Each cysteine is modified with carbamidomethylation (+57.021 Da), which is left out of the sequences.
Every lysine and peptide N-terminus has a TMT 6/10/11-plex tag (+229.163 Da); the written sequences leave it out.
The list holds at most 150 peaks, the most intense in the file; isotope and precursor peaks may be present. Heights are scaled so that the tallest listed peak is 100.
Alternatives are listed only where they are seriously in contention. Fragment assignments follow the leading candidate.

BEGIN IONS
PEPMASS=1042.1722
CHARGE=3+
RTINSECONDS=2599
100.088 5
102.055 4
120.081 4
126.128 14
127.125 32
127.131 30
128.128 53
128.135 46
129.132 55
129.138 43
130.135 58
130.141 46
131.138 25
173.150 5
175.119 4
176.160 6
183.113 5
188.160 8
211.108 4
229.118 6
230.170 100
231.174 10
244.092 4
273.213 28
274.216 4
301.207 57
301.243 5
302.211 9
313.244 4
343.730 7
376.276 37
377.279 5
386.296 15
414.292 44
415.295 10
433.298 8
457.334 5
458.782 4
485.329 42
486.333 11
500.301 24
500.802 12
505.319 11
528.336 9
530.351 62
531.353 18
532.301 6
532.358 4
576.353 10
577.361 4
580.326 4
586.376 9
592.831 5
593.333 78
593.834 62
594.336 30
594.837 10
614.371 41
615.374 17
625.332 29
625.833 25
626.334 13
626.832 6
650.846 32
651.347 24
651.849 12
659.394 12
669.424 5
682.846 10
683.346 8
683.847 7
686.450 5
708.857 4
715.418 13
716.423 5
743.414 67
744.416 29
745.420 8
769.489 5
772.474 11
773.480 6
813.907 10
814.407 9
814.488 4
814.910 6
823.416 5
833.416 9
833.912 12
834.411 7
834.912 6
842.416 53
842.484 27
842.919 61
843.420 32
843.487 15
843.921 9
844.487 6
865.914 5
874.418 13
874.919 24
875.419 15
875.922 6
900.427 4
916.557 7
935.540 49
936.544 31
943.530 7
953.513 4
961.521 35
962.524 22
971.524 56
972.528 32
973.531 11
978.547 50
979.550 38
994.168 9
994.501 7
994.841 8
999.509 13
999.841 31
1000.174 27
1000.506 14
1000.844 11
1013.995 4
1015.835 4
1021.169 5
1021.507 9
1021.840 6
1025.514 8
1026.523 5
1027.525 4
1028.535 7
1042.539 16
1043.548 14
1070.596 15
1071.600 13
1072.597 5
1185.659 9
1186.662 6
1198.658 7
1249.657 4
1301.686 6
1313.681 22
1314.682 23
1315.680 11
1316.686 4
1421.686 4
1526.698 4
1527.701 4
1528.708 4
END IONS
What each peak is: 102.055 immonium E; 120.081 immonium F; 126.128 tag reporter; 127.125 tag reporter; 127.131 tag reporter; 128.128 tag reporter; 128.135 tag reporter; 129.132 tag reporter; 129.138 tag reporter; 130.135 tag reporter; 130.141 tag reporter; 131.138 tag reporter; 230.170 whole tag; 231.174 whole tag isotope; 273.213 a(1); 274.216 a(1) isotope; 301.207 b(1); 302.211 b(1) isotope; 343.730 y(4)++; 376.276 y(1); 377.279 y(1) isotope; 386.296 a(2); 414.292 b(2); 415.295 b(2) isotope; 433.298 y(2); 457.334 a(3); 485.329 b(3); 486.333 b(3) isotope; 530.351 y(3); 531.353 y(3) isotope; 532.358 y(3) 2nd isotope; 586.376 a(4); 614.371 b(4); 615.374 b(4) isotope; 669.424 y(4)-NH3; 686.450 y(4); 715.418 a(5); 716.423 a(5) isotope; 743.414 b(5); 744.416 b(5) isotope; 745.420 b(5) 2nd isotope; 769.489 y(5)-CH4SO; 814.488 a(6); 842.484 b(6); 843.487 b(6) isotope; 844.487 b(6) 2nd isotope; 916.557 y(6)-CH4SO; 943.530 a(7); 953.513 b(7)-H2O; 971.524 b(7); 972.528 b(7) isotope; 973.531 b(7) 2nd isotope; 1070.596 b(8); 1071.600 b(8) isotope; 1072.597 b(8) 2nd isotope; 1198.658 b(9); 1249.657 y(9)-CH4SO; 1313.681 b(10); 1314.682 b(10) isotope; 1315.680 b(10) 2nd isotope; 1316.686 b(10) 3rd isotope
Candidate: ALAEEVEVQDGPNDDGEM(ox)FM(ox)RPGK, probability 99%
Calculated mass: 3123.4895 Da; Explained intensity: 52%; Bonds covered: 14 of 23; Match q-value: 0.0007; Source protein: Cytochrome c1, heme protein, mitochondrial (Cyc1, Q9D0M3); Position in protein: 147-170; Organism: Mus musculus; Observed mass: 3123.495 Da; Residues whose order the peaks leave open: G11-M20

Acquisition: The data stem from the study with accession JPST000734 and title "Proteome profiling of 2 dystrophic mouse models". Species of origin: Mus musculus. Recorded for this sample: strain: C57BL/6 background; material: tibialis anterior muscle; health: mixed: healthy and Duchenne muscular dystrophy models; time: 16 weeks of age; multiplexed genotypes: wild type, mdx, mdx52 (3 mice each); fraction: IEF fraction 20. Cleaved with trypsin. The peptide ions were fragmented by HCD; the mass spectrometer was Q Exactive.